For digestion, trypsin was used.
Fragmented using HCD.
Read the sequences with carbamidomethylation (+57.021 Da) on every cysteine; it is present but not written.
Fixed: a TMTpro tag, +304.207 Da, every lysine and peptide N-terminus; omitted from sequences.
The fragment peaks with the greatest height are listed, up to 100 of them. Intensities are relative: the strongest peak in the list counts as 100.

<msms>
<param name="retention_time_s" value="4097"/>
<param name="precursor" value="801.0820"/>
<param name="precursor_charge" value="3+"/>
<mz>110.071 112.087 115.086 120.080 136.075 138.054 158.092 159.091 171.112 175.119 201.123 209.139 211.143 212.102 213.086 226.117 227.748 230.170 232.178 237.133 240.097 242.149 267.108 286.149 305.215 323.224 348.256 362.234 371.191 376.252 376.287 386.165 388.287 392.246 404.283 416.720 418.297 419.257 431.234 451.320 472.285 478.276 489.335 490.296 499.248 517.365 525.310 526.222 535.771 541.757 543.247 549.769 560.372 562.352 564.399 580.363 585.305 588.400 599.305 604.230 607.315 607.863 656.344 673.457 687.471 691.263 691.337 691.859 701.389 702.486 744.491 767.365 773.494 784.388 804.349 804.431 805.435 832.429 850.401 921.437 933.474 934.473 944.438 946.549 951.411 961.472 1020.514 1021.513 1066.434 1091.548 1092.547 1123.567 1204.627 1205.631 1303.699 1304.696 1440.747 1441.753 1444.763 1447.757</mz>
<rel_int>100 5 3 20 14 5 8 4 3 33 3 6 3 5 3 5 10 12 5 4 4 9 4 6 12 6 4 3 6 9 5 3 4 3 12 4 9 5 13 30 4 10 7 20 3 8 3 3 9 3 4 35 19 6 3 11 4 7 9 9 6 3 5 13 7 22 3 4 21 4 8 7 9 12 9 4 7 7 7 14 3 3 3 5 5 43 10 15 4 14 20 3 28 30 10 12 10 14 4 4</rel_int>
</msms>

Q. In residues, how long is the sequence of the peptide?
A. Peptide length = 19 residues.

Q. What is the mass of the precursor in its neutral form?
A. 2400.224 Da, calculated as (m/z − 1.00728) × 3.

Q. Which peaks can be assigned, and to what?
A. y1 = 175.119, y4 = 478.276, y5 = 607.315, y7 = 850.401, y8 = 921.437, y9 = 1020.514, y10 = 1091.548, y11 = 1204.627, y12 = 1303.699, y13 = 1440.747, b1 = 419.257, b2 = 490.296, b4 = 701.389, b5 = 832.429, b6 = 961.472, b7++ = 549.769, b8++ = 599.305, y1-NH3 = 158.092, b2-H2O = 472.285, b6-NH3 = 944.438, a5 = 804.431, a6 = 933.474, internal AV = 171.112, internal HV-CO = 209.139, internal PN = 212.102, internal HV = 237.133, internal AVA = 242.149, internal EH = 267.108, immonium H = 110.071, immonium R-NH3 = 112.087, immonium F = 120.080, intact tag = 305.215, a6 M+1 = 934.473, y11 M+1 = 1205.631, y12 M+1 = 1304.696, y13 M+1 = 1441.753

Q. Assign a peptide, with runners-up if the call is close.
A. NAPNMEHVLAVANEEGFVR, very high, 99%

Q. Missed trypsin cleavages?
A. Missed cleavages: none.

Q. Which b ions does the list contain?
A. b1, b2, b4, b5, b6, b7 and b8.

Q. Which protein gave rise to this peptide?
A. Isoform 2 of Denticleless protein homolog (DTL, Q9NZJ0-2), residues 17 to 35.